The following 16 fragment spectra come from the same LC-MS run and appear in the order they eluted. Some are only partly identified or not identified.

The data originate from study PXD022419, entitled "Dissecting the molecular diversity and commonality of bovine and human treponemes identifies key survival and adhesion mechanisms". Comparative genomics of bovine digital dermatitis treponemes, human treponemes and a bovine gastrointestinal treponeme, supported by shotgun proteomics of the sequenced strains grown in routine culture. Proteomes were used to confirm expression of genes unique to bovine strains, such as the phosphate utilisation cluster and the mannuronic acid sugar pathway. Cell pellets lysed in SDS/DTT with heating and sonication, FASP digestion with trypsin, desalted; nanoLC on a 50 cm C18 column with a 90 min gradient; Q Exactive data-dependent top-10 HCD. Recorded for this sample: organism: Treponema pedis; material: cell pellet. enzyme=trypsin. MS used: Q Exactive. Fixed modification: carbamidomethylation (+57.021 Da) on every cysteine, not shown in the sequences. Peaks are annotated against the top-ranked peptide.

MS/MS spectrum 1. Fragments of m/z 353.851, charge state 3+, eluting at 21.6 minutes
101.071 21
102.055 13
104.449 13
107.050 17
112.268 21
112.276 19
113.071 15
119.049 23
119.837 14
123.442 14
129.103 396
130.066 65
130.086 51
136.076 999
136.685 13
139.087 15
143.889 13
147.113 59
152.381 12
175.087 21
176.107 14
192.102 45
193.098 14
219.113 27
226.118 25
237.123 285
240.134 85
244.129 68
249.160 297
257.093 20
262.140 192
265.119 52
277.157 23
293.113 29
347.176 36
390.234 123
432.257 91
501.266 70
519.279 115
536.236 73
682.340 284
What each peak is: 147.11 y1 +K, 262.14 y2 +D, 390.23 y3 +K, 519.28 y4 +E, 682.34 y5 +Y, 265.12 b2 +TY, 129.10 y1-H2O, 130.09 y1-NH3, 244.13 y2-H2O, 501.27 y4-H2O, 237.12 a2, 249.16 internal YI-CO, 277.16 internal YI, 293.11 internal YE, 536.24 internal YEKD, 102.06 immonium E, 136.08 immonium Y
Peptide candidates:
- TYIYEKDK | very high, 99%

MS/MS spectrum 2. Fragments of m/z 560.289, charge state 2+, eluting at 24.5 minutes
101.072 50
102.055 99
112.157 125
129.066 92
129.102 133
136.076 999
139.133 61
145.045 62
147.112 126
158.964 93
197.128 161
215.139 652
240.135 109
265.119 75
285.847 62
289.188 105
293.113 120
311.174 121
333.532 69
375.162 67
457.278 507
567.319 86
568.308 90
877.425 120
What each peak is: 147.11 y1 +K, 289.19 y3 +AA, 457.28 y5 +PA, 877.43 y8 +YEQ, 129.10 y1-H2O, 568.31 y6-NH3, 102.06 a1, 215.14 a2, 240.14 internal PAA, 265.12 internal YE-CO, 293.11 internal YE, 311.17 internal PAAA, 101.07 immonium Q, 136.08 immonium Y
Peptide candidates:
- EIYEQPAAAK | high, 90%

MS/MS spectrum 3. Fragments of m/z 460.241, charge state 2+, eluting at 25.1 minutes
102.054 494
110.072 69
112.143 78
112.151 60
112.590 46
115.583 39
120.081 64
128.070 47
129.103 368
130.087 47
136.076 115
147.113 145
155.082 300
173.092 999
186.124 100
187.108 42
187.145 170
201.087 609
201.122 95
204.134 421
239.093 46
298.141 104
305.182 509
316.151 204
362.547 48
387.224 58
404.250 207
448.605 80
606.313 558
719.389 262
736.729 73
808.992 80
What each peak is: 147.11 y1 +K, 204.13 y2 +G, 305.18 y3 +T, 404.25 y4 +V, 606.31 y6 +SD, 719.39 y7 +L, 201.09 b2 +AE, 129.10 y1-H2O, 130.09 y1-NH3, 186.12 y2-H2O, 187.11 y2-NH3, 387.22 y4-NH3, 173.09 a2, 201.12 internal LS, 298.14 internal LSD-H2O, 316.15 internal LSD, 102.05 immonium E
Peptide candidates:
- AELSDVTGK | very high, 99%

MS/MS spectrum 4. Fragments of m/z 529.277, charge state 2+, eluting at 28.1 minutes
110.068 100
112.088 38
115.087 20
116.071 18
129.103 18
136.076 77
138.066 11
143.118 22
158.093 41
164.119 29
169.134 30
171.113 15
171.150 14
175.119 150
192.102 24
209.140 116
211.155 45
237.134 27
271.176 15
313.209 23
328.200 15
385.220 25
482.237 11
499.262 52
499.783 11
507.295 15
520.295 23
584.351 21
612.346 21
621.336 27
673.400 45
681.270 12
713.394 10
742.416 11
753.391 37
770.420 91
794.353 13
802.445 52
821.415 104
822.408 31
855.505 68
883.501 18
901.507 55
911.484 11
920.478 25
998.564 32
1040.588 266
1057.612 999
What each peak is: 175.12 y1 +R, 520.30 y4 +PFT, 621.34 y5 +T, 821.42 y7 +AE, 920.48 y8 +V, 237.13 b2 +HV, 158.09 y1-NH3, 209.14 a2, 112.09 immonium R-NH3
Peptide candidates:
- HVAETPFTR | very high, 99%
Probable co-eluting peptide: RVENITGIR, charge 2, m/z 529.31; its peaks: 385.22 b3, 499.26 b4, 612.35 b5, 673.40 y6, 713.39 b6, 770.42 b7, 802.45 y7, 883.50 b8, 901.51 y8

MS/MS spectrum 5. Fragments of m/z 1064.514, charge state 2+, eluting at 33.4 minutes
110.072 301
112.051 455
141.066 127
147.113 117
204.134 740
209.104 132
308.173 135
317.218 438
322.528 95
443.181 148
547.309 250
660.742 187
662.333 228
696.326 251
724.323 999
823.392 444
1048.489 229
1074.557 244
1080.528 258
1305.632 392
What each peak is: 147.11 y1 +K, 204.13 y2 +G, 317.22 y3 +I, 547.31 y5 +TE, 662.33 y6 +D, 1048.49 y10, 1305.63 y13 +ASV, 724.32 b7, 823.39 b8 +V, 1080.53 b11 +ASV, 141.07 b2-H2O, 696.33 a7, 209.10 internal AH, 308.17 internal VAH, 110.07 immonium H
Peptide candidates:
- GTEEVAHVASVSANNDTEIGK | high, 90%

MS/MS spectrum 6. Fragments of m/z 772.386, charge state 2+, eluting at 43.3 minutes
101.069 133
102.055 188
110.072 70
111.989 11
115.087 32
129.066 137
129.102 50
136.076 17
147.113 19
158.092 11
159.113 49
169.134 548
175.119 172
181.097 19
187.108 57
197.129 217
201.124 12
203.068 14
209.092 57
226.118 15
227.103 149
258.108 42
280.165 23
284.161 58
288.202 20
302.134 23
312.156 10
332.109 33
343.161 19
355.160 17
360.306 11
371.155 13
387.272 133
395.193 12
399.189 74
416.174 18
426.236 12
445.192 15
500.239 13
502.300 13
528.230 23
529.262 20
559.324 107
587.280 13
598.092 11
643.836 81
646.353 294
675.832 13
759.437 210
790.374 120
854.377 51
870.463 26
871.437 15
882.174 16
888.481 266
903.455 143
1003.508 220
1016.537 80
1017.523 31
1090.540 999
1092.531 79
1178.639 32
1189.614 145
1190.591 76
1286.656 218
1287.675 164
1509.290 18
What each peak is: 175.12 y1 +R, 288.20 y2 +I, 387.27 y3 +V, 502.30 y4 +D, 559.32 y5 +G, 646.35 y6 +S, 759.44 y7 +L, 888.48 y8 +E, 1003.51 y9 +D, 1090.54 y10 +S, 1189.61 y11 +V, 1286.66 y12 +P, 643.84 y12²⁺, 129.07 b2 +GA, 258.11 b3 +E, 355.16 b4 +P, 158.09 y1-NH3, 870.46 y8-H2O, 101.07 a2, 169.13 internal PV-CO, 197.13 internal PV, 201.12 internal LS, 203.07 internal SD, 209.09 internal EP-H2O, 227.10 internal EP, 284.16 internal PVS, 332.11 internal SDE, 399.19 internal PVSD, 445.19 internal SDEL, 528.23 internal PVSDE, 102.06 immonium E
Peptide candidates:
- GAEPVSDELSGDVIR | very high, 99%
Probable co-eluting peptide: SVDNLIIGEQTAER, charge 2, m/z 772.90; its peaks: 187.11 b2, 302.13 b3, 529.26 b5, 790.37 y7, 903.46 y8, 1016.54 y9

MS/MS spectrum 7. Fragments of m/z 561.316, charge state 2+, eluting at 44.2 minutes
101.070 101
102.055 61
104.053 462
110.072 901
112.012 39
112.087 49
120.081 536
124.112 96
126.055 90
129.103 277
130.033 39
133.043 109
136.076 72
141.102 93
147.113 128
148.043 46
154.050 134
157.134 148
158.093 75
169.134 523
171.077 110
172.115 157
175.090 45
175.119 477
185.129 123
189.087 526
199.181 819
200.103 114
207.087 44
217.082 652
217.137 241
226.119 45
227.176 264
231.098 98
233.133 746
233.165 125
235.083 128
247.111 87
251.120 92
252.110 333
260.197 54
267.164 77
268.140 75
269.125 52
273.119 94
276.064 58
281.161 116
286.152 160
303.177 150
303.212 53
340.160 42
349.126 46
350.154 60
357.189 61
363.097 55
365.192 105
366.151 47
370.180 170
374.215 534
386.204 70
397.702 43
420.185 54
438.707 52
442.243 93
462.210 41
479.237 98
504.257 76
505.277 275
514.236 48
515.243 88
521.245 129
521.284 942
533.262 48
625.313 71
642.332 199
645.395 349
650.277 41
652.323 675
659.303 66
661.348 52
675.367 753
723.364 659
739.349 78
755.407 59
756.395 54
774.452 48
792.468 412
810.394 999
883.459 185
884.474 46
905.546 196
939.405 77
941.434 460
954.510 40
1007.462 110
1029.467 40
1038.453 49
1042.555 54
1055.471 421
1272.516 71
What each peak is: 147.11 y1 +K, 260.20 y2 +I, 645.40 y6, 792.47 y7 +F, 905.55 y8 +I, 217.08 b2 +SE, 129.10 y1-H2O, 774.45 y7-H2O, 189.09 a2, 102.06 immonium E, 120.08 immonium F
Peptide candidates:
- SEIFTNGIIK | high, 90%
Probable co-eluting peptide: M[Oxidation]IINHNMSAMFAQR, charge 3, m/z 560.60; its peaks: 175.12 y1, 303.18 y2, 374.22 y3, 521.28 y4, 625.31 b5, 652.32 y5, 723.36 y6, 810.39 y7, 941.43 y8, 1055.47 y9

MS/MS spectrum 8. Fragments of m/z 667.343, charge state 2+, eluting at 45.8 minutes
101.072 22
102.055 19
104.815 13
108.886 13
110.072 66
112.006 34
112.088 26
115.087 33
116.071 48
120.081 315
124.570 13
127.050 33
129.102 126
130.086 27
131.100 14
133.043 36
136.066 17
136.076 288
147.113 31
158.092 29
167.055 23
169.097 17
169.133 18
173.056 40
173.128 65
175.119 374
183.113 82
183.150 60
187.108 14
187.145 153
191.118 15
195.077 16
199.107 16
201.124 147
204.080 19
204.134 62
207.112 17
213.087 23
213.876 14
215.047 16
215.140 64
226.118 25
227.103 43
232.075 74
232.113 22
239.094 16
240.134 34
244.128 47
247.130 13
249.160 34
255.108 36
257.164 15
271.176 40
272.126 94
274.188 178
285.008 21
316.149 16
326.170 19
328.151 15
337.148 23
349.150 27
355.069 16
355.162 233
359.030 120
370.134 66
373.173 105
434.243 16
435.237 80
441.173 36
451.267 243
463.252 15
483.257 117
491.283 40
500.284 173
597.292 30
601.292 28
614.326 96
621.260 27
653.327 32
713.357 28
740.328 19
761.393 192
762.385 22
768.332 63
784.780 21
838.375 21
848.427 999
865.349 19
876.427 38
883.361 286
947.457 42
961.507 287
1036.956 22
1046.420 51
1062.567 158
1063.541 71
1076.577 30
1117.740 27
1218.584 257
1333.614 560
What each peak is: 175.12 y1 +R, 274.19 y2 +V, 500.28 y4 +PE, 614.33 y5 +N, 761.39 y6 +F, 848.43 y7 +S, 961.51 y8 +I, 1062.57 y9 +T, 173.06 b2 +GD, 272.13 b3 +V, 373.17 b4 +T, 158.09 y1-NH3, 257.16 y2-NH3, 483.26 y4-NH3, 355.16 b4-H2O, 244.13 a3, 173.13 internal VT-CO, 183.11 internal VT-H2O, 187.15 internal TI-CO, 199.11 internal PE-CO, 201.12 internal VT, 215.14 internal TI, 227.10 internal PE, 316.15 internal DVT, 326.17 internal PEV, 349.15 internal SFN, 102.06 immonium E, 112.09 immonium R-NH3, 120.08 immonium F
Peptide candidates:
- GDVTISFNPEVR | very high, 99%
Probable co-eluting peptide: DRDAYFDYLR, charge 2, m/z 667.31; its peaks: 451.27 y3, 621.26 b5, 768.33 b6, 876.43 y6, 883.36 b7, 1046.42 b8

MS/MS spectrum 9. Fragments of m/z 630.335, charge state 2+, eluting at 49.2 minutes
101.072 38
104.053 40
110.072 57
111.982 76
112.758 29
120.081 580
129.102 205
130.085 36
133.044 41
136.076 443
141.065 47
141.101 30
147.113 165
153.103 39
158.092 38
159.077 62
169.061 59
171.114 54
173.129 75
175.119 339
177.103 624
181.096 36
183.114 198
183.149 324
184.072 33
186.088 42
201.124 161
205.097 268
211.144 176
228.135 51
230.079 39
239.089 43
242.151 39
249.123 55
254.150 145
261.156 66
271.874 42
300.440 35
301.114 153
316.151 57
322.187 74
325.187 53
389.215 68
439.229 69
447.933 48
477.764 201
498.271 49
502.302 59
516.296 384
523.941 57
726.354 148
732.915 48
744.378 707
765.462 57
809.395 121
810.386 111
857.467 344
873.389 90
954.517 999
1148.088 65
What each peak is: 175.12 y1 +R, 516.30 y4 +PIM, 857.47 y7 +LNN, 477.76 y8²⁺ +P, 205.10 b2 +GF, 158.09 y1-NH3, 498.27 b5-H2O, 726.35 b7-H2O, 177.10 a2, 183.15 internal PL-CO, 211.14 internal PL, 228.14 internal LN, 249.12 internal FT, 325.19 internal PLN, 439.23 internal PLNN, 104.05 immonium M, 120.08 immonium F
Peptide candidates:
- GFTPLNNPIMR | very high, 99%

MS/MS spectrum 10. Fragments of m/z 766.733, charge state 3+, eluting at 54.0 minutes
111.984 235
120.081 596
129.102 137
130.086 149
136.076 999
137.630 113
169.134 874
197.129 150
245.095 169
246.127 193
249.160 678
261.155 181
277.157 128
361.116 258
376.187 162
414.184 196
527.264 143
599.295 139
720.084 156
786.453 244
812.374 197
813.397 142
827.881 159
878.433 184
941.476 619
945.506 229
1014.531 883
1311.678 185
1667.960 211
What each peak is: 261.16 y3 +GGK, 786.45 y8, 1014.53 y10 +PM, 277.16 b2 +YL, 599.30 b6, 941.48 b9 +TLQ, 129.10 y1-H2O, 130.09 y1-NH3, 945.51 y18-H2O²⁺, 249.16 a2, 169.13 internal PV-CO, 197.13 internal PV, 245.10 internal M[Oxidation]P, 414.18 internal PMAN, 527.26 internal PMANI, 136.08 immonium Y
Peptide candidates:
- YLGGAHTLQM[Oxidation]PVPMANIINGGK | high, 90%

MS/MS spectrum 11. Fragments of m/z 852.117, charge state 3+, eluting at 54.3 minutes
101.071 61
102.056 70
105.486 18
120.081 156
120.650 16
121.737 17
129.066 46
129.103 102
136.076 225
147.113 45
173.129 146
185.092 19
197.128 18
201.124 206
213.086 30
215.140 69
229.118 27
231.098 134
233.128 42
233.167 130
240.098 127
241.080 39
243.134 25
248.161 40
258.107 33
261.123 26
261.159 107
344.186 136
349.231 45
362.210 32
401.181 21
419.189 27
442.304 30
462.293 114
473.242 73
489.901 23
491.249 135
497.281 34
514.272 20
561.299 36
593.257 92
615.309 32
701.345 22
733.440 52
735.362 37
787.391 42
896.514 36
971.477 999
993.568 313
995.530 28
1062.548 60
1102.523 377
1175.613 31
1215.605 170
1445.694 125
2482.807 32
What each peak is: 147.11 y1 +K, 248.16 y2 +T, 462.29 y4 +TL, 733.44 y7 +GTI, 896.51 y8 +Y, 993.57 y9 +P, 497.28 y9²⁺, 201.12 b2 +SL, 1062.55 b10, 1175.61 b11 +I, 129.10 y1-H2O, 173.13 a2, 101.07 immonium Q, 102.06 immonium E, 136.08 immonium Y
Peptide candidates:
- SLVGLKEDGYIEQEPYGTITLTK | high, 90%

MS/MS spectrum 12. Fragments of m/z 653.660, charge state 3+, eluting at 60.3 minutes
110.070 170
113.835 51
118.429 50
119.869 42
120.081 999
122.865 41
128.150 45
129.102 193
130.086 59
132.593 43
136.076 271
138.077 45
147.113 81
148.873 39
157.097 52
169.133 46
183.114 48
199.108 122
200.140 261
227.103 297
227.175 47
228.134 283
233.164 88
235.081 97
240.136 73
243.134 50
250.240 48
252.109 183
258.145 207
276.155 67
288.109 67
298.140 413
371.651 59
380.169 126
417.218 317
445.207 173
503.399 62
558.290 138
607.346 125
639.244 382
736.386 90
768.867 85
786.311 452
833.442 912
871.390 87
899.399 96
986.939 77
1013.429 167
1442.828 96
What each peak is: 147.11 y1 +K, 276.16 y2 +E, 607.35 y5 +AFL, 736.39 y6 +E, 833.44 y7 +P, 417.22 y7²⁺, 252.11 b2 +NH, 380.17 b3 +Q, 639.24 b6 +GSD, 786.31 b7 +F, 899.40 b8 +L, 1013.43 b9 +N, 129.10 y1-H2O, 130.09 y1-NH3, 258.15 y2-H2O, 235.08 b2-NH3, 199.11 internal PE-CO, 200.14 internal LN-CO, 227.10 internal PE, 228.13 internal LN, 243.13 internal LE, 298.14 internal PEA, 445.21 internal PEAF, 558.29 internal PEAFL, 110.07 immonium H, 120.08 immonium F
Peptide candidates:
- NHQGSDFLNLPEAFLEK | very high, 99%

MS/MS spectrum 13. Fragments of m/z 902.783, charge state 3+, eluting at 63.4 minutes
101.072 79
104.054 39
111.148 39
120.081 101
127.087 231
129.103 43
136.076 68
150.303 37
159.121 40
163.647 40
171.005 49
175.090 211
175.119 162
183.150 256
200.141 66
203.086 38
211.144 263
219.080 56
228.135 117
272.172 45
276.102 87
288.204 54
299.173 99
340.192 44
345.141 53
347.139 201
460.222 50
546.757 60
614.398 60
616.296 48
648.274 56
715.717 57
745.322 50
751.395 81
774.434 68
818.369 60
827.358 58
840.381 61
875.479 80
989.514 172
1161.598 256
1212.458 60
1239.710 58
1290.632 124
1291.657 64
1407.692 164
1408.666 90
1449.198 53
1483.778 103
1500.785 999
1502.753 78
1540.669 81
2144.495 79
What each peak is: 175.12 y1 +R, 288.20 y2 +L, 614.40 y5 +LNV, 774.43 y6 +C, 875.48 y7 +T, 989.51 y8 +N, 1161.60 y10 +TA, 1290.63 y11 +E, 1500.79 y13 +PL, 203.09 b2 +AM, 648.27 b7, 818.37 b9 +VA, 1483.78 y13-NH3, 175.09 a2, 183.15 internal IP-CO, 200.14 internal LN-CO, 211.14 internal IP, 219.08 internal MS, 228.14 internal LN, 276.10 internal M[Oxidation]Q, 347.14 internal AM[Oxidation]Q, 460.22 internal AM[Oxidation]QI, 101.07 immonium Q, 104.05 immonium M
Peptide candidates:
- AMSDATAVAM[Oxidation]QIPLETANTCLNVLR | moderate, 70%
- AM[Oxidation]SDATAVAMQIPLETANTCLNVLR | very low, 30%
These differ only in where the modification sits.

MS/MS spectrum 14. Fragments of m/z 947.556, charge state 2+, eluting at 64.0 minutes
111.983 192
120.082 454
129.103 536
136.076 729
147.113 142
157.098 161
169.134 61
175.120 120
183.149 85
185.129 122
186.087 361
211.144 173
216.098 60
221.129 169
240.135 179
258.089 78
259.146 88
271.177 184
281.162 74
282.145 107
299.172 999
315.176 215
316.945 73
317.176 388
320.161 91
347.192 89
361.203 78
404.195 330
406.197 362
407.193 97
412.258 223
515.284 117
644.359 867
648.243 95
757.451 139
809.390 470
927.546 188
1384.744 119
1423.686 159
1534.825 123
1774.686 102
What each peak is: 147.11 y1 +K, 347.19 y3 +AE, 644.36 y6 +PSL, 757.45 y7 +L, 927.55 y9 +AV, 186.09 b2 +NA, 299.17 b3 +L, 412.26 b4 +L, 129.10 y1-H2O, 281.16 b3-H2O, 282.15 b3-NH3, 271.18 a3, 216.10 internal GGT
Peptide candidates:
- NALLVAGGTGIAVLPSLAEK | high, 90%

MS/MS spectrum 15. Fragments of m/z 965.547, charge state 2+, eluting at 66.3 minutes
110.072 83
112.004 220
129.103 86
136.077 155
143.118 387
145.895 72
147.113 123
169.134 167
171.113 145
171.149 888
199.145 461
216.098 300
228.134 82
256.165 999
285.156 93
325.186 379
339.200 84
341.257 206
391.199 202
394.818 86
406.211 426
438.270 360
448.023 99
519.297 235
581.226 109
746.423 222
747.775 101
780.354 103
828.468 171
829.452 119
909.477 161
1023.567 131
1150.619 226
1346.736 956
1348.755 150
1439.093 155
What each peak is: 147.11 y1 +K, 406.21 y3 +CV, 519.30 y4 +I, 746.42 y6 +NI, 909.48 y7 +Y, 1150.62 y9 +QL, 1346.74 y11 +PV, 199.15 b2 +VV, 256.17 b3 +G, 129.10 y1-H2O, 829.45 y14-NH3²⁺, 171.15 a2, 143.12 internal GI-CO, 171.11 internal GI, 216.10 internal NT, 228.13 internal IN, 285.16 internal GIN, 325.19 internal PVQ, 391.20 internal LYN, 438.27 internal PVQL, 136.08 immonium Y
Peptide candidates:
- VVGINTPVQLYNIICVK | very high, 99%

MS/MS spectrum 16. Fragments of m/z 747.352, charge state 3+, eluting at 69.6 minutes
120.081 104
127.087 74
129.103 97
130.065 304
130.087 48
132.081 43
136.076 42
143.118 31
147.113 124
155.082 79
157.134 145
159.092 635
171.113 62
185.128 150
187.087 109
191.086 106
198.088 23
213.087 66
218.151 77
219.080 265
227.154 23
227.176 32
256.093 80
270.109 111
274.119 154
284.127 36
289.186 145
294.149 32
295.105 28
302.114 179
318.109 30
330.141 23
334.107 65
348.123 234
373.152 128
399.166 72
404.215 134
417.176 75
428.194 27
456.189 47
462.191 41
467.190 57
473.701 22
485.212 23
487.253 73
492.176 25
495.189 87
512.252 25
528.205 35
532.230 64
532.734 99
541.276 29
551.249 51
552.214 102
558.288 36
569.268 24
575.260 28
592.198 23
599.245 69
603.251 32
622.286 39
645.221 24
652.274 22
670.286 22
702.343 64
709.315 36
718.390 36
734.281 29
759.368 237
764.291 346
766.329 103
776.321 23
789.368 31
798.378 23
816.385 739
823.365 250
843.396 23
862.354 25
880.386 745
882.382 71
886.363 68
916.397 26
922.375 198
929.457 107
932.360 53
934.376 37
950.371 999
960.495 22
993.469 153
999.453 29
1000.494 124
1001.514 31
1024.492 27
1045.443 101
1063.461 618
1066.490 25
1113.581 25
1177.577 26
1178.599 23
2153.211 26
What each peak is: 147.11 y1 +K, 218.15 y2 +A, 289.19 y3 +A, 404.22 y4 +D, 551.25 y5 +M[Oxidation], 622.29 y6 +A, 709.32 y7 +S, 766.33 y8 +G, 823.37 y9 +G, 880.39 y10 +G, 993.47 y11 +L, 1177.58 y13 +IA, 219.08 b2 +M[Oxidation]A, 348.12 b3 +E, 495.19 b4 +F, 552.21 b5 +G, 764.29 b7 +PD, 950.37 b8 +W, 1063.46 b9 +I, 129.10 y1-H2O, 130.09 y1-NH3, 487.25 y5-CH4SO, 558.29 y6-CH4SO, 702.34 y8-CH4SO, 759.37 y9-CH4SO, 816.39 y10-CH4SO, 155.08 b2-CH4SO, 284.13 b3-CH4SO, 932.36 b8-H2O, 999.45 b9-CH4SO, 1045.44 b9-H2O, 191.09 a2, 922.38 a8, 143.12 internal LG-CO, 157.13 internal IA-CO, 171.11 internal LG, 185.13 internal IA, 213.09 internal PD, 227.18 internal II, 270.11 internal GPD, 274.12 internal DW-CO, 302.11 internal DW, 334.11 internal AM[Oxidation]D, 399.17 internal PDW, 417.18 internal FGPD, 456.19 internal GPDW, 512.25 internal PDWI, 120.08 immonium F, 159.09 immonium W
Peptide candidates:
- M[Oxidation]AEFGPDWIIALGGGSAM[Oxidation]DAAK | very high, 99%